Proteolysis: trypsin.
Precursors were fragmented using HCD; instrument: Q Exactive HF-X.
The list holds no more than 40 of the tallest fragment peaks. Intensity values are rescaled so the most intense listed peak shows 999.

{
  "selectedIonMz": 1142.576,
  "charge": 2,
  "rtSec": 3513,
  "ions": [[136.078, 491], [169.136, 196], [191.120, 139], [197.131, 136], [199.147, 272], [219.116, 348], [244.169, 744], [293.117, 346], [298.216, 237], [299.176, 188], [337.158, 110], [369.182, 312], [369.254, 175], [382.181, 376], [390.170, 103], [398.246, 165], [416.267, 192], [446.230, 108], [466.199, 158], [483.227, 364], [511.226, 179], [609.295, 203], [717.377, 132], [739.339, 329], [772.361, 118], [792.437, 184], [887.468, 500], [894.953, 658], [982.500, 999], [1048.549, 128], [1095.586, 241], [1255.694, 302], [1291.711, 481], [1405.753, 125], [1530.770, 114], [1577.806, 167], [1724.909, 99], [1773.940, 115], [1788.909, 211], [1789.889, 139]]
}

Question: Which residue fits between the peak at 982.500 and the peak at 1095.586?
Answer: The spacing of 113.086 matches leucine or isoleucine (L/I), whose residue mass is 113.084.

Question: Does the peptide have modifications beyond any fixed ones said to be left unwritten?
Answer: No reportable modification.

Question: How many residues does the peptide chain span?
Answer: Peptide length = 20 residues.

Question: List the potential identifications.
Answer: AFYEPVGDNPVLPLYYSDPK
Match probability: 99%
Other possibilities: nothing close

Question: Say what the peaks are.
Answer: 136.078 (imm(Y)), 169.136 (internal PV-CO), 191.120 (a2), 197.131 (internal PV), 219.116 (b2), 244.169 (y2), 293.117 (internal YE), 369.182 (internal PVGD), 382.181 (b3), 390.170 (internal YEP), 446.230 (y4), 483.227 (a4), 511.226 (b4), 609.295 (y5), 739.339 (internal PLYYSD), 772.361 (y6), 887.468 (y16++), 982.500 (y8), 1095.586 (y9), 1291.711 (y11), 1405.753 (y12), 1577.806 (y14), 1773.940 (y16)
Probably co-isolated: VVVAQPGTM[Oxidation]MPSGALIWDGALR, charge 2, m/z 1143.11; its peaks: 199.147 (b2), 298.216 (b3), 369.254 (b4), 416.267 (y4), 717.377 (y6), 1255.694 (y12), 1788.909 (y17)